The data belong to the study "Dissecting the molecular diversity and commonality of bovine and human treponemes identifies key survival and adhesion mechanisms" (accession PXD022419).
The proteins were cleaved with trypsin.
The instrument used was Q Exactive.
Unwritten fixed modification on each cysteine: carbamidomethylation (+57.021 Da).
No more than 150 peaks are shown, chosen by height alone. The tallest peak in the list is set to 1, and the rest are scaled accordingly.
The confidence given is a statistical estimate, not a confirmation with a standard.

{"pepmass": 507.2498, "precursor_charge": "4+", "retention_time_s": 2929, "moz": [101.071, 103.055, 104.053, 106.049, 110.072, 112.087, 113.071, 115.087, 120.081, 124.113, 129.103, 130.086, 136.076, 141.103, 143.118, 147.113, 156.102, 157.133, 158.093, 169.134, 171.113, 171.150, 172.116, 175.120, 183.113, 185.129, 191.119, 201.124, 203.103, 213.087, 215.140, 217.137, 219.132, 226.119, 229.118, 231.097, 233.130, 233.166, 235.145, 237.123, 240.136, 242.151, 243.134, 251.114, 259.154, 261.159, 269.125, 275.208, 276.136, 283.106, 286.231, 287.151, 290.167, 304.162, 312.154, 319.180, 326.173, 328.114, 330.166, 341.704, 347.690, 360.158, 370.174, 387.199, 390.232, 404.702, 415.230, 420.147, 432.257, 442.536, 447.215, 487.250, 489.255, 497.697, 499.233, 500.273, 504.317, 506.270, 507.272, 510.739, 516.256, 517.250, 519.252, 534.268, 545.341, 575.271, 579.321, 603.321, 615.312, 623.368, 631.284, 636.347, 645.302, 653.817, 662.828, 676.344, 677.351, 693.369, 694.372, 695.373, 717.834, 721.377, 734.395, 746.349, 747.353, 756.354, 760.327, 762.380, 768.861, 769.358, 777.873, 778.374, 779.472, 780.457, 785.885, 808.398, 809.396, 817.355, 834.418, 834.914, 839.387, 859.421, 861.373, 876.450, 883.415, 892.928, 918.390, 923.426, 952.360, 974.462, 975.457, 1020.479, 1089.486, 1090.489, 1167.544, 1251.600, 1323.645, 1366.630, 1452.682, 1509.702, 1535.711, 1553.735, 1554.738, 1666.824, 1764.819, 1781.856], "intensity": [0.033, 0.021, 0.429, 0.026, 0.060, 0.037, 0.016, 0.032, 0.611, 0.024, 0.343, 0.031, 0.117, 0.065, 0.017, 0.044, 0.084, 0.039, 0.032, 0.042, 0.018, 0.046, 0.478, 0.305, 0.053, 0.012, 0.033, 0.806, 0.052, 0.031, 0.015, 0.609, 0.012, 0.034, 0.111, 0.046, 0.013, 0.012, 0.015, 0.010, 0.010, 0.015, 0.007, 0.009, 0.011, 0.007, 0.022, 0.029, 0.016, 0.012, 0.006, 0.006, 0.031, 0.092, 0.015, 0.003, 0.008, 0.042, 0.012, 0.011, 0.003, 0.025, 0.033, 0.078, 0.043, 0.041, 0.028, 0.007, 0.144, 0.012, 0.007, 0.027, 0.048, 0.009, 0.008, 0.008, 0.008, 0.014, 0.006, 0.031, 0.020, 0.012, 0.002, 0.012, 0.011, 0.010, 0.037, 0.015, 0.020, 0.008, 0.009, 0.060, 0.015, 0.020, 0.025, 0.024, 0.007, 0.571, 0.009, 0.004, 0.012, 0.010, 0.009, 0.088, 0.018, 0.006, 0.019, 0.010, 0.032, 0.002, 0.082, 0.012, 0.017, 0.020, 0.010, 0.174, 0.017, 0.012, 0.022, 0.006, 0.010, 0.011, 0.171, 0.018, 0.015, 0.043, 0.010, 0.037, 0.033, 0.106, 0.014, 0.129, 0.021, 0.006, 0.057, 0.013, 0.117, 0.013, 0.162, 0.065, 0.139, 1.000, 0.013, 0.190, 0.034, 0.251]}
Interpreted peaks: 104.053 is M immonium | 112.087 is R-NH3 immonium | 120.081 is F immonium | 158.093 is y1-NH3 | 175.120 is y1 | 201.124 is internal ID-CO | 203.103 is internal TE-CO | 213.087 is internal PD | 215.140 is internal IT | 217.137 is a2 | 229.118 is internal ID | 231.097 is internal TE | 290.167 is y4++ | 304.162 is y2 | 312.154 is internal DIT-H2O | 328.114 is internal PDD | 330.166 is internal DIT | 360.158 is b3 | 387.199 is internal TER | 404.702 is y7++ | 415.230 is y3-NH3 | 432.257 is y3 | 510.739 is y9++ | 516.256 is internal RFPD | 534.268 is internal TERF | 575.271 is y10-H2O++ | 579.321 is y4 | 636.347 is y5 | 653.817 is y11-NH3++ | 676.344 is y6-NH3 | 677.351 is y6-NH3 iso1 | 693.369 is y6 | 694.372 is y6 iso1 | 695.373 is y6 iso2 | 768.861 is y13-NH3++ | 769.358 is y13-NH3++ iso1 | 808.398 is y7 | 809.396 is y7 iso1 | 923.426 is y8 | 1020.479 is y9 | 1167.544 is y10 | 1323.645 is y11 | 1452.682 is y12 | 1535.711 is y13-H2O | 1553.735 is y13 | 1554.738 is y13 iso1 | 1666.824 is y14 | 1764.819 is y15-NH3 | 1781.856 is y15
Best hit: MIDITERFPDDGGFKER
Estimated confidence: 99%
Mods: none
Formula: C88H136N24O29S
Monoisotopic mass: 2024.9626 Da
Bonds covered: 15 of 16
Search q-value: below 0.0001
Order not fixed by the main ion series: M1-I2